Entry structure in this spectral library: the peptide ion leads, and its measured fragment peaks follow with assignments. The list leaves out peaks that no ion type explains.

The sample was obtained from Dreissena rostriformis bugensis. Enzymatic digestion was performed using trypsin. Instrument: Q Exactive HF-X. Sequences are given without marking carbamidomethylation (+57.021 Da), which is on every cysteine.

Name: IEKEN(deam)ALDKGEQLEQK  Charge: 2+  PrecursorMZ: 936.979
129.102,10000 <y1-H2O>; 258.145,5293 <y2-NH3>; 275.170,4919 <y2>; 615.296,4163 <b5>; 1258.672,3867 <y11>; 500.269,3811 <b4>; 928.471,3044 <p-NH3(2+)>; 1373.681,2986 <y12>;
815.922,2668 <y14(2+)>; 959.521,2211 <y8>; 215.139,2178 <a2>; 1598.779,1958 <b14>; 257.160,1947 <y2-H2O>; 686.343,1819 <b6>; 373.169,1749 <int KEN(deam)>; 243.134,1737 <b2>;
482.262,1725 <b4-H2O>; 1502.715,1566 <y13>; 147.113,1499 <y1>
Confidence: 0.99

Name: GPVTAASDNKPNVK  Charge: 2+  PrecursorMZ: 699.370
155.081,10000 <b2>; 457.276,8340 <y4>; 972.510,6597 <y9>; 1144.596,5562 <y11>; 1043.549,5151 <y10>; 901.475,5063 <y8>; 129.102,4211 <y1-H2O>; 127.087,4089 <a2>;
254.150,3877 <b3>; 147.113,2827 <y1>; 226.156,2642 <a3>; 572.804,2445 <y11(2+)>; 355.199,2395 <b4>; 337.187,1877 <b4-H2O>; 408.224,1658 <b5-H2O>; 173.092,1648 <int TA>;
280.164,1516 <int PVT-H2O>; 814.438,1483 <y7>; 236.139,1472 <b3-H2O>; 311.172,1466 <int PNV>; 130.086,1434 <y1-NH3>; 145.097,1281 <int TA-CO>; 585.371,1249 <y5>; 1243.653,1213 <y12>;
426.233,1204 <b5>; 212.103,1161 <int PN>; 327.202,1121 <a4>; 298.177,1087 <int PVT>; 522.277,1005 <y10(2+)>
Confidence: 0.99

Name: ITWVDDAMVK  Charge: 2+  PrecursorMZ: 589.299
187.144,10000 <a2>; 159.092,9629 <immonium W>; 777.379,7373 <y7>; 215.139,6733 <b2>; 678.312,5820 <y6>; 129.102,5586 <y1-H2O>; 963.459,5249 <y8>; 147.113,4514 <y1>;
448.259,2935 <y4>; 246.181,2551 <y2>; 563.285,2544 <y5>; 1064.514,2537 <y9>; 302.097,2490 <int DDA>; 288.133,2419 <int TW>; 260.139,2408 <int TW-CO>; 433.136,2117 <int DDAM>;
130.087,2070 <y1-NH3>
Confidence: 0.99